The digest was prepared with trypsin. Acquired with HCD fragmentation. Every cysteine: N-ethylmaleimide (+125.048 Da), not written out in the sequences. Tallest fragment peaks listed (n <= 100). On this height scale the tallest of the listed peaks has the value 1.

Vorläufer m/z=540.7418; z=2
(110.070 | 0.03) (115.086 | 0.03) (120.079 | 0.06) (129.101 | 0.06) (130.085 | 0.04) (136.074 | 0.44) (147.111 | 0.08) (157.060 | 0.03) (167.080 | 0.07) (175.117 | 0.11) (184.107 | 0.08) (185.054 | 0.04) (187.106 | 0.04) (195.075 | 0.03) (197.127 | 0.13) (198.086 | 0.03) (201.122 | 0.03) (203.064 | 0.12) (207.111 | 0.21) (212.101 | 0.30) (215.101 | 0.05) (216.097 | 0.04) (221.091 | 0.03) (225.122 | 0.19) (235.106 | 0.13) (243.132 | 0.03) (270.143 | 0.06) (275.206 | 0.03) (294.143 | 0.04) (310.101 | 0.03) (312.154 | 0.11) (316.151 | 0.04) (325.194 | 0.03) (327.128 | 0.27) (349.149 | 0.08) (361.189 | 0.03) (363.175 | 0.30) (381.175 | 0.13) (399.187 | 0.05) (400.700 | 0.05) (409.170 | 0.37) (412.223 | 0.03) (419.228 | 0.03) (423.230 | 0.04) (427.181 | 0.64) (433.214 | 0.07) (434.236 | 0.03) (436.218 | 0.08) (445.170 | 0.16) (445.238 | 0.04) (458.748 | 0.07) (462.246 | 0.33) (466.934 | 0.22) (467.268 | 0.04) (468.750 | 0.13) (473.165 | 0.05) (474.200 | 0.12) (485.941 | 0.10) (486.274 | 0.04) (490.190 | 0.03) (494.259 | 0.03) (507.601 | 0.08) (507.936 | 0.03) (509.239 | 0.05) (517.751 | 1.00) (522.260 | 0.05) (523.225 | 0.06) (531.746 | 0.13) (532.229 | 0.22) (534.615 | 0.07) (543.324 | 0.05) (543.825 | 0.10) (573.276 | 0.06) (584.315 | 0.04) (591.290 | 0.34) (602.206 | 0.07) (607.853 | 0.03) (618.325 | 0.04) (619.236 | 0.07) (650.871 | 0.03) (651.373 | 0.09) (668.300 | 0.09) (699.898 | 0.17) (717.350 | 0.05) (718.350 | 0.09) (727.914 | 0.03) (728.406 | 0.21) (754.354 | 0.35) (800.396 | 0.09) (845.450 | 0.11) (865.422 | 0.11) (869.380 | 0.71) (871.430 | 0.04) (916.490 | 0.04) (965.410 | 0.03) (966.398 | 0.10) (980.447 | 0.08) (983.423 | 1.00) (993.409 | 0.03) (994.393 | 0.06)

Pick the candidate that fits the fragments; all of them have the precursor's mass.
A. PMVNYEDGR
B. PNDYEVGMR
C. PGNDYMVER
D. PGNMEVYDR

B
Matched b and y ions: 2 for A, 11 for B, 2 for C and 2 for D.

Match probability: 99%
Marked peaks:
y8: 983.423
y7: 869.380
immonium Y: 136.074
y6: 754.354
y5: 591.290
y4: 462.246
b2: 212.101
y3: 363.175
b3: 327.128
precursor-NH3²⁺: 532.229
y1: 175.117
y8-NH3: 966.398
a2: 184.107
b5-NH3: 602.206
b5: 619.236
y5-H2O: 573.276
b4-NH3: 473.165
b4: 490.190
b3-NH3: 310.101
b2-NH3: 195.075
y8-H2O: 965.410